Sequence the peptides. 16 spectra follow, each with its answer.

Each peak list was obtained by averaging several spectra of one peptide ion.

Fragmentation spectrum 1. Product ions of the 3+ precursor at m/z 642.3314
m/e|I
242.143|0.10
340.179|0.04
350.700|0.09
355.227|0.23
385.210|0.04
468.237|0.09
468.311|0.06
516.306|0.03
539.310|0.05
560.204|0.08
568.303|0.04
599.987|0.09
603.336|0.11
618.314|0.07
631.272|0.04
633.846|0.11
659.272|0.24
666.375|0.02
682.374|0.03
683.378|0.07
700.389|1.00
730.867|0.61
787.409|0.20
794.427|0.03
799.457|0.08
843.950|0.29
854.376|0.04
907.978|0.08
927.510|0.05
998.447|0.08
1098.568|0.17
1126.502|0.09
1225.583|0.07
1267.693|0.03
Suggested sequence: GDMGAQVPLEQVPSIQQK
P(correct): 0.90
Not ruled out: -
Annotated peaks: y4 at 516.31; y5 +S at 603.34; y6 +P at 700.39; y6 2+ at 350.70; y7 +V at 799.46; y8 +Q at 927.51; y11 2+ +PLE at 633.85; y12 2+ +V at 683.38; b6 at 560.20; b7 +V at 659.27; b10 +PLE at 998.45; b11 +Q at 1126.50; y3-H2O at 385.21; y6-H2O at 682.37; a7 at 631.27; internal IQ at 242.14; internal PLE at 340.18; internal PLEQ at 468.24

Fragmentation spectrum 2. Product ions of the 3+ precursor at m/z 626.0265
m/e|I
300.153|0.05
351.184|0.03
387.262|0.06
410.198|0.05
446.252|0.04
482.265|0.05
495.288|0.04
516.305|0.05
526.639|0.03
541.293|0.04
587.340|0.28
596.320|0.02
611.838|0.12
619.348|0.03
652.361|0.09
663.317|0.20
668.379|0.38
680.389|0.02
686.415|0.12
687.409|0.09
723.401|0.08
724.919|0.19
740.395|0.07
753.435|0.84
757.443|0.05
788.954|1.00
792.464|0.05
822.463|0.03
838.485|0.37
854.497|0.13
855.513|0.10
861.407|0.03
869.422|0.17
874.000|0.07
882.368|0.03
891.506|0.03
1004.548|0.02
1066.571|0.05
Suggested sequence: EAVAGILRPDPAVAELVR
P(correct): 0.99
Not ruled out: -
Annotated peaks: y3 +LVR at 387.26; y4 +E at 516.31; y5 +A at 587.34; y6 +V at 686.42; y7 +A at 757.44; y8 +P at 854.50; y10 +PD at 1066.57; y11 2+ +R at 611.84; y12 2+ +L at 668.38; y13 2+ +I at 724.92; y14 2+ +G at 753.44; y15 2+ +A at 788.95; y16 2+ +V at 838.49; y17 2+ +A at 874.00; b3 +EAV at 300.15; b6 +AGI at 541.29; b5-H2O at 410.20; b8-H2O at 792.46; b10-H2O at 1004.55; internal LRPD at 482.27; y6 M+1 at 687.41; y8 M+1 at 855.51

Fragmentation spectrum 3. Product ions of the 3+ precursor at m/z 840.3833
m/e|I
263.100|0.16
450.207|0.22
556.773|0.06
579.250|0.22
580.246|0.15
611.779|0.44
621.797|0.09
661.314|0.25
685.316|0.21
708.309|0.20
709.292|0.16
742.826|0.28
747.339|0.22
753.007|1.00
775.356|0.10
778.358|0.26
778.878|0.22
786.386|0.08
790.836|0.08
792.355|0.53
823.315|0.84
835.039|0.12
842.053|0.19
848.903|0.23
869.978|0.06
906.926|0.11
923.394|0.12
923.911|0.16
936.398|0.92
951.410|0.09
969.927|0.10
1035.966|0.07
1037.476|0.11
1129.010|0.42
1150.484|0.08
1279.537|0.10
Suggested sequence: FDPSARPPAATEEDVLDEEMGSR
P(correct): 0.99
Not ruled out: -
Annotated peaks: y4 at 450.21; y5 +E at 579.25; y7 +DE at 823.32; y8 +L at 936.40; y10 +DV at 1150.48; y11 +E at 1279.54; y14 2+ +ATE at 790.84; y17 2+ +PPA at 923.39; y21 2+ at 1129.01; y21 3+ at 753.01; b2 +FD at 263.10; b13 2+ at 685.32; b14 2+ +D at 742.83; b15 2+ +V at 792.36; b16 2+ +L at 848.90; y5 M+1 at 580.25; y17 2+ M+1 at 923.91

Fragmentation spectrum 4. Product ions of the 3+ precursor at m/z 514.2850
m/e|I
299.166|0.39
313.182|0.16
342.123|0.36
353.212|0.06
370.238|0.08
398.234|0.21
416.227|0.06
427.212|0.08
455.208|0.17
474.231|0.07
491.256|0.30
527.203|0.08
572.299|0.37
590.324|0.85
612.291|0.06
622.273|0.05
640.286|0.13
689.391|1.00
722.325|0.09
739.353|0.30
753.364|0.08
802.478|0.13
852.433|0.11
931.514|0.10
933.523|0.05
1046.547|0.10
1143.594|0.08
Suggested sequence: GQLVPDEIVVNMVK
P(correct): 0.99
Not ruled out: -
Annotated peaks: y4 at 491.26; y5 +V at 590.32; y6 +V at 689.39; y7 +I at 802.48; y8 +E at 931.51; y9 +D at 1046.55; y10 +P at 1143.59; y10 2+ at 572.30; b3 +GQL at 299.17; b4 +V at 398.23; b7 +PDE at 739.35; b8 +I at 852.43; y4-NH3 at 474.23; b7-NH3 at 722.33; a4 at 370.24; internal VVN at 313.18; internal PDE at 342.12; internal PDEI at 455.21

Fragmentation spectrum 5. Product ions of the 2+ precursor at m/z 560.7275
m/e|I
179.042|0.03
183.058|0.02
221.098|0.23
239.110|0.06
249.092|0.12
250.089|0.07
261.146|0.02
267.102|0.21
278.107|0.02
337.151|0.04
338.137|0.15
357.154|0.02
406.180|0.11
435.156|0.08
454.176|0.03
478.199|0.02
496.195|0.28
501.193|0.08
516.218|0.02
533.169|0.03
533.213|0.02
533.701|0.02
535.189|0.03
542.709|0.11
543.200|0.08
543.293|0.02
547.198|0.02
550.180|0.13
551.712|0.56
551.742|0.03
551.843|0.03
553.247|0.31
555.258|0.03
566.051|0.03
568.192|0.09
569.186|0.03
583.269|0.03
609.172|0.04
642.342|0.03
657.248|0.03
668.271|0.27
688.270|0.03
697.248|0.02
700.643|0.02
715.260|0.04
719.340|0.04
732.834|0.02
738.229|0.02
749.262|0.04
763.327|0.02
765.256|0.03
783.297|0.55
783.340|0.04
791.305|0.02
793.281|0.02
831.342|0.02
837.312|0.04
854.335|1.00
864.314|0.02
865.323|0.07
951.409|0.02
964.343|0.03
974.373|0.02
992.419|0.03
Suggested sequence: EHADDFAC[+57.0215]R
P(correct): 0.99
Not ruled out: -
Annotated peaks: y3 +AC[+57.0215]R at 406.18; y4 +F at 553.25; y5 +D at 668.27; y6 +D at 783.30; y7 +A at 854.34; y8 2+ +H at 496.20; b2 +EH at 267.10; b3 +A at 338.14; b5 +DD at 568.19; b6 +F at 715.26; y7-NH3 at 837.31; y8-NH3 at 974.37; b2-H2O at 249.09; b4-H2O at 435.16; b5-H2O at 550.18; b6-H2O at 697.25; a2 at 239.11; prec-H2O 2+ at 551.71; b5 M+1 at 569.19

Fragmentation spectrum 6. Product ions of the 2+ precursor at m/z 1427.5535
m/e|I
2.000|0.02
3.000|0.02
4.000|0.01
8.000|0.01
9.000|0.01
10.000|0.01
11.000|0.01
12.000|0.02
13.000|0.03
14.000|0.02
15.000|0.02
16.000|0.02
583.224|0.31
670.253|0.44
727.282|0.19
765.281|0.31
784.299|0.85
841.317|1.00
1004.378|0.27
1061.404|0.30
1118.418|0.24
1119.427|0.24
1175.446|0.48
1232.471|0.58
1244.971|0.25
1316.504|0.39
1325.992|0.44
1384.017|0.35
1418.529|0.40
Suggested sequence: GGGGYGGGGYGGGGYGGGGGYGGGGYGGGSQSYDA
P(correct): 0.90
Not ruled out: -
Annotated peaks: y5 at 583.22; y6 +S at 670.25; y7 +G at 727.28; y8 +G at 784.30; y9 +G at 841.32; y10 +Y at 1004.38; y11 +G at 1061.40; y12 +G at 1118.42; y13 +G at 1175.45; y14 +G at 1232.47; b10-H2O at 765.28; prec-H2O 2+ at 1418.53; y12 M+1 at 1119.43

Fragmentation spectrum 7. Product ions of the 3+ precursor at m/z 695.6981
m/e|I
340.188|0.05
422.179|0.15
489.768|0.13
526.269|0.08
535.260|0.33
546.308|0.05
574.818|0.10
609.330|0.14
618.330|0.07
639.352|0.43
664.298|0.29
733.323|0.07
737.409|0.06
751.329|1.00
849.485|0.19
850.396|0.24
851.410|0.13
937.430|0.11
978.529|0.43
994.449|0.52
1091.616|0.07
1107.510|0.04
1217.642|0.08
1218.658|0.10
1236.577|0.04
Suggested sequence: FIHQLPLEIGSVSEISC[+57.0215]R
P(correct): 0.99
Not ruled out: -
Annotated peaks: y3 +SC[+57.0215]R at 422.18; y4 +I at 535.26; y5 +E at 664.30; y6 +S at 751.33; y7 +V at 850.40; y8 +S at 937.43; y9 +G at 994.45; y11 +EI at 1236.58; b4 at 526.27; b5 +L at 639.35; b7 +PL at 849.49; b8 +E at 978.53; b8 2+ at 489.77; b9 +I at 1091.62; b9 2+ at 546.31; b10 2+ +G at 574.82; b11 2+ +S at 618.33; y6-H2O at 733.32; b11-H2O at 1217.64; b11-H2O 2+ at 609.33; internal PLE at 340.19; y7 M+1 at 851.41; b11-H2O M+1 at 1218.66

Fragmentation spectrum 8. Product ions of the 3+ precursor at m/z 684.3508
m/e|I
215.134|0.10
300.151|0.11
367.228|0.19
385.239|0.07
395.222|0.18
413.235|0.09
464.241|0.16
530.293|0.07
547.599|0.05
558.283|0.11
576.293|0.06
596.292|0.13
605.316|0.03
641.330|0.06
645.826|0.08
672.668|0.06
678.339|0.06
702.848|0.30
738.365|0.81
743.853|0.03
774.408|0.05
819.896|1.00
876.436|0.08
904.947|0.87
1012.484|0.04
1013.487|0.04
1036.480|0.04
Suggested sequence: ELGLYANVRPC[+57.0215]NSLPGYK
P(correct): 0.90
Not ruled out: -
Annotated peaks: y4 at 464.24; y10 2+ at 596.29; y11 2+ +V at 645.83; y12 2+ +N at 702.85; y13 2+ +A at 738.37; y14 2+ +Y at 819.90; y15 2+ +L at 876.44; y16 2+ +G at 904.95; y17 3+ +L at 641.33; b3 +ELG at 300.15; b4 +L at 413.24; b5 +Y at 576.29; b4-H2O at 395.22; b5-H2O at 558.28; a2 at 215.13; a4 at 385.24; prec-H2O 3+ at 678.34

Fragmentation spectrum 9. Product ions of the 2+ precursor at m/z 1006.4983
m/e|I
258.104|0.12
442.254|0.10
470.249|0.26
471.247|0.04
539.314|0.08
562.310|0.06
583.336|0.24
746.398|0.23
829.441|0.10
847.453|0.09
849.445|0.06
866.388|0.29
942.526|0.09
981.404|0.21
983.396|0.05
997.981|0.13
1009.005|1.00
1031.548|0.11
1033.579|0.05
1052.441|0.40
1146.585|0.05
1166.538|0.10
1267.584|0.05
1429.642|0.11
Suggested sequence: EGALVLYTLADPSM[+15.9949]AESTK
P(correct): 0.90
Not ruled out: -
Annotated peaks: y8 at 866.39; y9 +D at 981.40; y10 +A at 1052.44; y13 +YTL at 1429.64; b3 +EGA at 258.10; b5 +LV at 470.25; b6 +L at 583.34; b7 +Y at 746.40; b8 +T at 847.45; b10 +LA at 1031.55; b11 +D at 1146.59; b8-H2O at 829.44; b9-H2O at 942.53; a5 at 442.25; prec-NH3 2+ at 997.98; b5 M+1 at 471.25

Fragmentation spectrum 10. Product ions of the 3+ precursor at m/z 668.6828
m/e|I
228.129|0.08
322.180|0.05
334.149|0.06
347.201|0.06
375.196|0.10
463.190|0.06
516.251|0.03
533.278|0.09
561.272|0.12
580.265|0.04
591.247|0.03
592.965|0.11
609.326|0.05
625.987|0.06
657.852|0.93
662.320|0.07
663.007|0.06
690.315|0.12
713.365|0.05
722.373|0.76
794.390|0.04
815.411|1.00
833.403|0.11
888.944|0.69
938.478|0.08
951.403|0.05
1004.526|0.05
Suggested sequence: GAVFWEPGRPLTLEEFR
P(correct): 0.99
Not ruled out: -
Annotated peaks: y2 +FR at 322.18; y4 +EE at 580.27; y6 +TL at 794.39; y8 +PL at 1004.53; y10 2+ +GR at 609.33; y11 2+ +P at 657.85; y12 2+ +E at 722.37; y13 2+ +W at 815.41; y14 2+ +F at 888.94; y14 3+ at 592.97; y15 2+ +V at 938.48; y15 3+ at 625.99; b3 +GAV at 228.13; b4 +F at 375.20; b5 +W at 561.27; b6 +E at 690.32; y12-H2O 2+ at 713.37; b15-NH3 2+ at 833.40; a4 at 347.20; a5 at 533.28; a6 at 662.32; internal FW at 334.15; internal FWE at 463.19

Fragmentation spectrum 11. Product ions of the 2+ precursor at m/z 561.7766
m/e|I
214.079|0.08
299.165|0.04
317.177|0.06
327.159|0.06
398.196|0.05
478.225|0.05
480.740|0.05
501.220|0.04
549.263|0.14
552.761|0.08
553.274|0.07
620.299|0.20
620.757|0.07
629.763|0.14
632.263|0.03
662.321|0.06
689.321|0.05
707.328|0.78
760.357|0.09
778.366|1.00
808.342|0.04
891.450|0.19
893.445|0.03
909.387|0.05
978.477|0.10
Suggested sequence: GSSLASAAEAMK
P(correct): 0.99
Not ruled out: -
Annotated peaks: y4 at 478.23; y5 +A at 549.26; y6 +A at 620.30; y7 +S at 707.33; y8 +A at 778.37; y9 +L at 891.45; y10 +S at 978.48; y7-H2O at 689.32; y8-H2O at 760.36; y10-H2O 2+ at 480.74; b3-H2O at 214.08; b4-H2O at 327.16; b5-H2O at 398.20; prec-H2O 2+ at 552.76

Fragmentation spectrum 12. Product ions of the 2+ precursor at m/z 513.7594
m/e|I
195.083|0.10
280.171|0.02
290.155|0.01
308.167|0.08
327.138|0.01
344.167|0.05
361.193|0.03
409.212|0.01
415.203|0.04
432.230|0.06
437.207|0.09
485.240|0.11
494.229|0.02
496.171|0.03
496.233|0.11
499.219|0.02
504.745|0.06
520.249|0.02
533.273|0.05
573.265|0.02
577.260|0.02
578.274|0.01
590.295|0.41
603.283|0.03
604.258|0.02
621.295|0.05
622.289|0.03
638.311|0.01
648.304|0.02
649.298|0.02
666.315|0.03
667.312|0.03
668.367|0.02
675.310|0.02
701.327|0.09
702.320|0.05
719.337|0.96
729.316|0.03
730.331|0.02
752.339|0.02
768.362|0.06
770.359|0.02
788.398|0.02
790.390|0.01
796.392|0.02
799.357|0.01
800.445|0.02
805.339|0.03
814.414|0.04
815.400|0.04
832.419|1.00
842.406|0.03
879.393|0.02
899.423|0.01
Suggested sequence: GHIEGTAWR
P(correct): 0.99
Not ruled out: -
Annotated peaks: y2 +WR at 361.19; y3 +A at 432.23; y4 +T at 533.27; y5 +G at 590.30; y6 +E at 719.34; y7 +I at 832.42; y8 2+ +H at 485.24; b2 +GH at 195.08; b3 +I at 308.17; b4 +E at 437.21; b5 +G at 494.23; b7 +TA at 666.32; y2-NH3 at 344.17; y3-NH3 at 415.20; y5-NH3 at 573.27; y6-H2O at 701.33; y6-NH3 at 702.32; y7-H2O at 814.41; y7-NH3 at 815.40; b3-H2O at 290.16; b6-H2O at 577.26; b7-H2O at 648.30; a3 at 280.17; a4 at 409.21; a7 at 638.31; prec-H2O 2+ at 504.75; b7-H2O M+1 at 649.30

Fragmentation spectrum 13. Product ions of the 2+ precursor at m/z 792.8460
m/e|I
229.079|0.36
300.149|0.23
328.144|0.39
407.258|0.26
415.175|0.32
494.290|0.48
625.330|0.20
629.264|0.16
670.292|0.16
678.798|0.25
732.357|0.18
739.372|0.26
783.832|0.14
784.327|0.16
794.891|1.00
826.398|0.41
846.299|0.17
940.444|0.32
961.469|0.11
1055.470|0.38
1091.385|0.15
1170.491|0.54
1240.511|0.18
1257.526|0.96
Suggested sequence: [+42.0106]-GEVSDDNSNMSFLK
P(correct): 0.99
Not ruled out: -
Annotated peaks: y3 +FLK at 407.26; y4 +S at 494.29; y5 +M at 625.33; y6 +N at 739.37; y7 +S at 826.40; y8 +N at 940.44; y9 +D at 1055.47; y10 +D at 1170.49; y11 +S at 1257.53; y11 2+ at 629.26; y12 2+ +V at 678.80; b2 +[+42.0106]-GE at 229.08; b3 +V at 328.14; b4 +S at 415.18; b8 at 846.30; b10 +NM at 1091.39; y11-NH3 at 1240.51; y12-NH3 2+ at 670.29; a3 at 300.15; prec-H2O 2+ at 783.83; prec-NH3 2+ at 784.33

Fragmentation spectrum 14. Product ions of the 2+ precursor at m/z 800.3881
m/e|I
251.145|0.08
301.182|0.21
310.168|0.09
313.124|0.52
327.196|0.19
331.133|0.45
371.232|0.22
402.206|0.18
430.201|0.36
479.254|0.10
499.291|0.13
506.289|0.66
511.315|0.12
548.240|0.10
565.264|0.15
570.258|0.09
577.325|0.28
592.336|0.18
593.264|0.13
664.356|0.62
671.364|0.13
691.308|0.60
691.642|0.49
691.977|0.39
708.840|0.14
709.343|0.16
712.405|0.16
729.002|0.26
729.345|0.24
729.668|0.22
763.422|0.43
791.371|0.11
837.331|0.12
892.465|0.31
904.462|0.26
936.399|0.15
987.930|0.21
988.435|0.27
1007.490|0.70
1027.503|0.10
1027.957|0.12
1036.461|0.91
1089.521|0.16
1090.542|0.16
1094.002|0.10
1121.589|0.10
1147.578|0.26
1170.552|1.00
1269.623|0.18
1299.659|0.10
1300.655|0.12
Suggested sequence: GSWVYDEVSAPVYK
P(correct): 0.99
Not ruled out: -
Annotated peaks: y2 +YK at 310.17; y4 +PV at 506.29; y5 +A at 577.33; y6 +S at 664.36; y7 +V at 763.42; y8 +E at 892.47; y9 +D at 1007.49; y10 +Y at 1170.55; y11 +V at 1269.62; b3 +GSW at 331.13; b4 +V at 430.20; b5 +Y at 593.26; b7 +DE at 837.33; b8 +V at 936.40; b3-H2O at 313.12; a4 at 402.21; a5 at 565.26; prec-H2O 2+ at 791.37

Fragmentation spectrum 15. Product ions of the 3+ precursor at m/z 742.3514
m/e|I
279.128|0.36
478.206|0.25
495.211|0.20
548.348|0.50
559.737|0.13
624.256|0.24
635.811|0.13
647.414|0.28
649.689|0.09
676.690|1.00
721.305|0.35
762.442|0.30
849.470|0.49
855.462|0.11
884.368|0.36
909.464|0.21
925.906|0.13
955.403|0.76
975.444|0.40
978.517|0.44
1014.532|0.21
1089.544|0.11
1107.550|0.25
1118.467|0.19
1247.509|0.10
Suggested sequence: EHLDPEYAYEESDVFILR
P(correct): 0.98
Not ruled out: -
Annotated peaks: y4 at 548.35; y5 +V at 647.41; y6 +D at 762.44; y7 +S at 849.47; y8 +E at 978.52; y9 +E at 1107.55; y10 2+ +Y at 635.81; b4 at 495.21; b6 +PE at 721.31; b7 +Y at 884.37; b8 +A at 955.40; b8 2+ at 478.21; b9 +Y at 1118.47; b9 2+ at 559.74; b10 +E at 1247.51; b10 2+ at 624.26; y9-H2O at 1089.54

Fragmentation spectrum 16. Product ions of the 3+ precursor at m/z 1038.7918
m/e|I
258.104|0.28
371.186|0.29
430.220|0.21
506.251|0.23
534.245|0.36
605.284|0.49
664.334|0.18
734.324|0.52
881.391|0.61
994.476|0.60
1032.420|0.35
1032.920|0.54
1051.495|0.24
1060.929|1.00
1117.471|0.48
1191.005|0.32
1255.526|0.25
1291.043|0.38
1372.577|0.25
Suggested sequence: GAEIYAEFLGGSFTC[+57.0215]DAYHMTEPHPEGK
P(correct): 0.90
Not ruled out: -
Annotated peaks: y4 at 430.22; y6 +PH at 664.33; y18 2+ at 1032.42; y19 2+ +G at 1060.93; y20 2+ +L at 1117.47; y21 2+ +F at 1191.01; y22 2+ +E at 1255.53; y23 2+ +A at 1291.04; y24 2+ +Y at 1372.58; b3 +GAE at 258.10; b4 +I at 371.19; b5 +Y at 534.25; b6 +A at 605.28; b7 +E at 734.32; b8 +F at 881.39; b9 +L at 994.48; b10 +G at 1051.50; a5 at 506.25; y18 2+ M+1 at 1032.92

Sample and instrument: The sample was prepared from Zea mays. Fragmented by CID.